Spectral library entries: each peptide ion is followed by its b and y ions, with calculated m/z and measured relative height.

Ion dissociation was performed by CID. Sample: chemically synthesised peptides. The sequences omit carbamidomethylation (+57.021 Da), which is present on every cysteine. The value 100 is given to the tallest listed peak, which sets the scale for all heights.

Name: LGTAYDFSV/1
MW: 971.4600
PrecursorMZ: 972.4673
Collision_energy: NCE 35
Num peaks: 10
352.187 1 y3
467.214 3 y4
506.261 12 b5
621.288 35 b6
630.277 18 y5
701.314 6 y6
768.356 100 b7
802.362 10 y7
855.388 65 b8
859.383 4 y8

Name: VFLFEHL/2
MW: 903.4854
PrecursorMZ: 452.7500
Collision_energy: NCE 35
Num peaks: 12
247.144 46 b2
269.161 2 y2
329.682 3 y5++
360.228 11 b3
387.203 2 b6++
398.203 5 y3
403.216 2 y6++
507.297 2 b4
545.272 28 y4
658.356 100 y5
773.398 1 b6
805.424 7 y6

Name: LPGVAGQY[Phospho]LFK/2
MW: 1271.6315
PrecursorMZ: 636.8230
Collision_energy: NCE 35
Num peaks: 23
211.144 2 b2
268.166 2 b3
294.181 4 y2
367.234 8 b4
389.680 18 y5++
407.265 1 y3
418.191 1 y6++
438.271 7 b5
453.710 5 y7++
503.244 9 y8++
531.755 4 y9++
580.281 100 y10++
623.351 1 b7
650.295 4 y4
778.354 2 y5
835.375 31 y6
866.381 5 b8
906.412 54 y7
979.465 8 b9
1005.481 3 y8
1062.502 18 y9
1126.533 11 b10
1159.555 1 y10

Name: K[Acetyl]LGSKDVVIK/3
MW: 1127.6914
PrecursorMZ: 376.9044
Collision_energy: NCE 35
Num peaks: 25
142.602 6 b2++
147.113 7 y1
214.629 2 b4++
229.670 1 y4++
260.197 6 y2
278.676 5 b5++
284.197 16 b2
287.184 3 y5++
336.190 13 b6++
341.218 3 b3
351.231 4 y6++
359.265 25 y3
385.724 5 b7++
394.747 2 y7++
423.258 100 y8++
428.250 5 b4
435.258 6 b8++
458.334 13 y4
479.800 25 y9++
491.800 2 b9++
556.345 5 b5
573.361 14 y5
671.372 4 b6
770.441 4 b7
869.509 8 b8

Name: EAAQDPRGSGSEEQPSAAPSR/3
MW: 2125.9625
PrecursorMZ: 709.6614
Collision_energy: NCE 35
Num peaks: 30
343.185 30 y7++
359.204 13 y3
400.183 2 b4
407.214 2 y8++
430.241 10 y4
471.736 1 y9++
501.278 8 y5
515.210 8 b5
588.310 11 y6
593.260 2 b12++
608.284 2 y12++
657.781 8 b13++
680.310 1 y14++
685.363 100 y7
721.811 20 b14++
758.361 1 y15++
768.363 1 b7
770.337 2 b15++
806.887 52 y16++
813.421 9 y8
849.372 5 b17++
864.401 17 y17++
884.890 9 b18++
912.417 1 b9
928.430 21 y18++
942.464 3 y9
963.949 9 y19++
1185.513 1 b12
1314.556 2 b13
1442.614 5 b14

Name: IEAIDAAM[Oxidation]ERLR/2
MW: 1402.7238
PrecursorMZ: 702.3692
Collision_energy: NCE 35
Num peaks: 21
243.134 9 b2
288.203 8 y2
314.171 13 b3
427.255 6 b4
431.732 100 y7++
444.304 22 y3
489.245 3 y8++
542.282 12 b5
545.787 3 y9++
573.347 5 y4
581.306 68 y10++
613.319 6 b6
645.827 8 y11++
684.356 16 b7
791.419 1 y6
831.392 1 b8
862.456 12 y7
960.434 19 b9
977.483 3 y8
1116.535 4 b10
1229.620 8 b11

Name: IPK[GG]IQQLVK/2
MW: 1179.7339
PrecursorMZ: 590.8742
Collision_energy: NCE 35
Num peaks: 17
246.181 1 y2
359.265 1 y3
411.745 1 b6++
453.282 6 b3
485.806 7 y7++
487.324 3 y4
517.821 1 b8++
534.332 100 y8++
566.366 3 b4
615.382 4 y5
694.425 2 b5
728.466 8 y6
822.483 2 b6
935.567 3 b7
970.604 4 y7
1034.636 6 b8
1067.657 1 y8

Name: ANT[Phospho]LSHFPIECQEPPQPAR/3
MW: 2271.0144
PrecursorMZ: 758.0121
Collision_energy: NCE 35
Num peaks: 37
284.664 3 y5++
333.190 30 y6++
343.209 25 y3
367.101 1 b3
461.741 1 y8++
471.267 2 y4
480.185 1 b4
531.244 1 b9++
541.756 5 y9++
568.320 12 y5
595.766 3 b10++
606.277 3 y10++
662.819 4 y11++
665.373 100 y6
675.781 9 b11++
704.276 8 b6
711.346 11 y12++
739.810 13 b12++
784.880 4 y13++
794.416 16 y7
804.332 34 b13++
851.345 7 b7
852.858 8 b14++
896.925 7 y15++
901.384 1 b15++
922.474 6 y8
948.398 2 b8
953.467 4 y16++
965.414 44 b16++
1049.459 8 b18++
1061.482 10 b9
1082.505 3 y9
1190.524 8 b10
1211.547 1 y10
1350.555 3 b11
1478.613 1 b12
1607.656 10 b13

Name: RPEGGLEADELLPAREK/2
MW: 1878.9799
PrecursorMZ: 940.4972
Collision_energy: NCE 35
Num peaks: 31
383.204 8 b3
440.225 1 b4
497.247 1 b5
584.286 4 b11++
600.346 13 y5
610.331 3 b6
640.828 1 b12++
713.430 4 y6
724.873 2 b14++
739.373 20 b7
749.399 3 y14++
802.923 26 b15++
810.410 9 b8
813.920 2 y15++
826.515 24 y7
862.447 5 y16++
867.444 94 b16++
925.437 100 b9
955.557 79 y8
1054.480 18 b10
1070.584 3 y9
1141.621 19 y10
1167.564 6 b11
1270.664 2 y11
1280.648 25 b12
1383.748 1 y12
1440.769 2 y13
1448.738 2 b14
1497.791 22 y14
1626.833 14 y15
1723.886 7 y16

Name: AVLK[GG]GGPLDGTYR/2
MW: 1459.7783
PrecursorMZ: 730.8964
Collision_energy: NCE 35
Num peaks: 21
284.197 3 b3
338.182 3 y2
439.230 2 y3
483.274 3 b9++
496.251 27 y4
526.335 24 b4
583.356 7 b5
589.302 52 y10++
611.278 12 y5
640.378 7 b6
645.844 84 y11++
695.378 4 y12++
821.415 19 y7
850.515 7 b8
878.437 21 y8
935.458 100 y9
965.541 14 b9
1123.611 2 b11
1177.596 8 y10
1286.674 2 b12
1290.680 2 y11

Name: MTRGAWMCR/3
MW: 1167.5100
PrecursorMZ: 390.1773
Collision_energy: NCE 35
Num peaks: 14
175.119 2 y1
233.095 8 b2
326.638 10 y4++
335.150 21 y2
352.171 13 b6++
362.157 2 y5++
417.691 4 b7++
446.218 1 b4
466.190 30 y3
468.718 10 y7++
517.255 10 b5
519.242 100 y8++
652.269 4 y4
703.334 6 b6